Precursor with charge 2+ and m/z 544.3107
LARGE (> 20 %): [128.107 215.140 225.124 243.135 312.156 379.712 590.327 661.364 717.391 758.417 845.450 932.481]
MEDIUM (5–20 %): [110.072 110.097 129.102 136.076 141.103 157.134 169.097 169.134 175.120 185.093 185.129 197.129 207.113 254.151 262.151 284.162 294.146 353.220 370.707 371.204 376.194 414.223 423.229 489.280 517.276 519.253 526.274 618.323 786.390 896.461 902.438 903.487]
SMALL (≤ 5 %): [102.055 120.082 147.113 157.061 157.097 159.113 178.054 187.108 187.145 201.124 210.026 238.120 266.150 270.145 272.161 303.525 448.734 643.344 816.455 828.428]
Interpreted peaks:
m/z 175.120: y1+
m/z 519.253: y4+
m/z 618.323: y5+
m/z 717.391: y6+
m/z 816.455: y7+
m/z 903.487: y8+
m/z 185.129: b2+
m/z 272.161: b3+
m/z 254.151: b3-H2O+
m/z 353.220: b4-H2O+
m/z 157.134: a2+
m/z 102.055: immonium E
Top hit: ALSVVVTENR (confidence 0.90)
Modified residues: none | Molecular formula: C46H82N14O16 | Mass error: +3.2 ppm | Cleavages seen: 6 of 9 | Protein: WxL domain-containing protein (KB449_30450, A0ABT6TR17) | Protein positions: 111-120 | Order not fixed by the main ion series: A1-L2, T7-N9

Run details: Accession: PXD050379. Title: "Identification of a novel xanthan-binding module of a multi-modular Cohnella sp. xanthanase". Source organism: Cohnella sp. Experimental condition: strain: 56 VKM B-36720; genome: JAZDQE000000000; material: culture supernatant (secretome); extract: in-gel tryptic digest. Protease for the digest: trypsin. Mass spectrometer Q Exactive HF, fragmentation HCD.